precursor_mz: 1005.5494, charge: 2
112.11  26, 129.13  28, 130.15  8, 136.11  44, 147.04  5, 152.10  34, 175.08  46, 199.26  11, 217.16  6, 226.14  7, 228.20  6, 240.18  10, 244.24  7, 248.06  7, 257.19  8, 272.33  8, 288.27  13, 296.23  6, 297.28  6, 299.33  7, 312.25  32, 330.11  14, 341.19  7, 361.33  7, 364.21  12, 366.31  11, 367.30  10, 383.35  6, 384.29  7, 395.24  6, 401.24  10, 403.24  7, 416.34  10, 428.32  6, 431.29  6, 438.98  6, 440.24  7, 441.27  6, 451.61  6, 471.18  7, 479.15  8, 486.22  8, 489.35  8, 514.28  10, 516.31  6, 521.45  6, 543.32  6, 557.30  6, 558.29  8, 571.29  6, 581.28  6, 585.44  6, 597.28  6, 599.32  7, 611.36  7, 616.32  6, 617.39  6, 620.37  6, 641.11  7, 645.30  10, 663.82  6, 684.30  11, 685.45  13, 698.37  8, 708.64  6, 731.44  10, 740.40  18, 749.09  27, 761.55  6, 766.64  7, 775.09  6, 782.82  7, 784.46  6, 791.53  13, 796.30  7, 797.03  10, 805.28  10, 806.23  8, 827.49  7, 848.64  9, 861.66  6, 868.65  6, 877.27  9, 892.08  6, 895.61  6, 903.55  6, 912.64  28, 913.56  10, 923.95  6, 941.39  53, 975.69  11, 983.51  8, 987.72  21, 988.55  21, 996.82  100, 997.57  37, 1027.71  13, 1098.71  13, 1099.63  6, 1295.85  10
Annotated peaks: {"p-H2O 2+": 996.82, "y16 2+": 941.39, "y1": 175.08, "y8": 912.64, "b13 2+": 749.09, "y6": 685.45, "y2": 288.27, "y9": 1027.71, "b9": 1098.71, "y8 isotope": 913.56, "y11-NH3": 1295.85, "b2-H2O": 240.18, "y4": 514.28, "y3": 401.24, "y14 2+": 848.64, "y15 2+": 877.27, "b8": 983.51, "b6": 698.37, "y3-NH3": 384.29, "b7": 827.49, "y5-NH3": 611.36, "b5": 599.32, "y13 2+": 775.09, "b3-H2O": 297.28, "y8-NH3": 895.61, "a5": 571.29, "y7": 784.46, "b5-H2O": 581.28, "b9 isotope": 1099.63, "y3-H2O": 383.35}
Sequence: EKGFHVERDQVGNILIR
Confidence: high
Lower-ranked matches: none
Calculated mass: 2009.0807 Da; Share of listed intensity explained: 39%; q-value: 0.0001; Protein: Cytosol non-specific dipeptidase (pepD, P15288); Organism: Escherichia coli

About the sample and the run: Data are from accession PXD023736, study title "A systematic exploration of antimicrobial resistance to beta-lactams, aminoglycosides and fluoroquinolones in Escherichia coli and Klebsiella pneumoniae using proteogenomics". The sample analysed here came from Escherichia coli. The sample: material: cell pellet; medium: Mueller-Hinton II broth; time: overnight culture. enzyme=trypsin. Fragmentation: HCD; instrument: Orbitrap Fusion Lumos. Fragment masses are of low resolution, good to about 0.5 m/z.